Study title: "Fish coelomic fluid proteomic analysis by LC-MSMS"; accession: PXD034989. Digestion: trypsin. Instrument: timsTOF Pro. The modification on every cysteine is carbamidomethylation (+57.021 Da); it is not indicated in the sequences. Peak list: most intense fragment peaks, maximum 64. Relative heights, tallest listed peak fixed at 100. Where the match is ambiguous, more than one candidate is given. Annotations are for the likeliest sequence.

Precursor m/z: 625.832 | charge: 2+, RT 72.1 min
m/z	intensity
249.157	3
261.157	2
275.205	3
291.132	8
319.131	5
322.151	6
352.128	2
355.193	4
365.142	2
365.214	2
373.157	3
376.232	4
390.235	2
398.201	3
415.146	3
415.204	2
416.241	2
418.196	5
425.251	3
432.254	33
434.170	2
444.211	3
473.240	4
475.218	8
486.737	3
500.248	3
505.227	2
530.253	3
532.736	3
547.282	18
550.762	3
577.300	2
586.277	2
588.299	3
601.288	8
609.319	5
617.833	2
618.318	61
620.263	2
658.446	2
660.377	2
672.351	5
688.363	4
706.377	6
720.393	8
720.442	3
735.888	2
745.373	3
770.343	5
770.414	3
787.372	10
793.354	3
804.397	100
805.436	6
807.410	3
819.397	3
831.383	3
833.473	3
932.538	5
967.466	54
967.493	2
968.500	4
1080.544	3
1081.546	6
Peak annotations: y4 = 432.254, y5 +D = 547.282, y6 +A = 618.318, y7 +W = 804.397, y8 +Y = 967.466, y9 +L = 1080.544, b7 = 819.397, y5-NH3 = 530.253, y6-NH3 = 601.288, y7-NH3 = 787.372, internal LLY = 390.235
Peptide matches:
- GLLYWADSGLR | confident, 99%
PTMs: none; Elemental formula: C58H87N15O16; Intensity explained: 61%; Bonds covered: 6 of 10; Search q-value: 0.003; Neutral mass: 1249.649 Da; Stretches of unproven order: G1-L2, S8-R11